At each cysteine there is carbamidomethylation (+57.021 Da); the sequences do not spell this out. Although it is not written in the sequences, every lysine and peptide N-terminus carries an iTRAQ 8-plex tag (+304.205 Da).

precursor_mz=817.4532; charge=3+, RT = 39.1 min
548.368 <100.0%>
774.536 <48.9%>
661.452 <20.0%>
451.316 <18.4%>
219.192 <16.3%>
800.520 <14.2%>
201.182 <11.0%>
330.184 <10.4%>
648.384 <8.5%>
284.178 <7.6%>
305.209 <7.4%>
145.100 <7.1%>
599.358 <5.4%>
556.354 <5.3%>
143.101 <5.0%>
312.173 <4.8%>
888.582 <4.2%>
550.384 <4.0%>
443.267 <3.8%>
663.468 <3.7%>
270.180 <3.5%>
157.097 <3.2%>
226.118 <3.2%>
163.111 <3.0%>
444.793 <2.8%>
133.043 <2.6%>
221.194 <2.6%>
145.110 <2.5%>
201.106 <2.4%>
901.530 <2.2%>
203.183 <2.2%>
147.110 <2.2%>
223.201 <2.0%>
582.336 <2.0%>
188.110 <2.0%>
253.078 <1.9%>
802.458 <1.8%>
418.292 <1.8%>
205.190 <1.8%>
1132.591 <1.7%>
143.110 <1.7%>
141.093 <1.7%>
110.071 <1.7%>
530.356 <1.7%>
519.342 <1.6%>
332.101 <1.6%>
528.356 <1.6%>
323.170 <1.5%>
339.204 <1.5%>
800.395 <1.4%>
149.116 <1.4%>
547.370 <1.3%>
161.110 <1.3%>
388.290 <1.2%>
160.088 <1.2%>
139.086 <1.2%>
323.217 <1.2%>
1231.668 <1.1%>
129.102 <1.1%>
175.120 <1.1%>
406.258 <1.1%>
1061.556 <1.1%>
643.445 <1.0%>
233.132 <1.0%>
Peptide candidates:
- TLEPGVCAVCGNPQLVK, probable
From protein: RING-type domain-containing protein (C7M84_019416, A0A3R7SIQ6)
Protein positions: 167-183
Measured neutral mass: 2449.338 Da
Order not fixed by the main ion series: P4-G5, C10-N12, P13-Q14
Assigned peaks:
mz,ion
451.316,y1
550.384,y2
663.468,y3
888.582,y5
444.793,y5++
406.258,b1
519.342,b2
648.384,b3
802.458,b5
901.530,b6
1061.556,b7
1132.591,b8
1231.668,b9
133.043,immonium C(cam)
305.209,whole tag

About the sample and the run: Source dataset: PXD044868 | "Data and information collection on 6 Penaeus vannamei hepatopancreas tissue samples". Source organism: Penaeus vannamei. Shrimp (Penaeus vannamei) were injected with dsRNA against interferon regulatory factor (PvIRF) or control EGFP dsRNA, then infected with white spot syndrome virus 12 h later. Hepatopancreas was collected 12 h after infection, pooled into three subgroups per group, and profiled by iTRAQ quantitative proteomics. Sample conditions: material: hepatopancreas; treatment: white spot syndrome virus infection; time: 12 h post infection. Digestion: trypsin. MS/MS acquired on Q Exactive HF.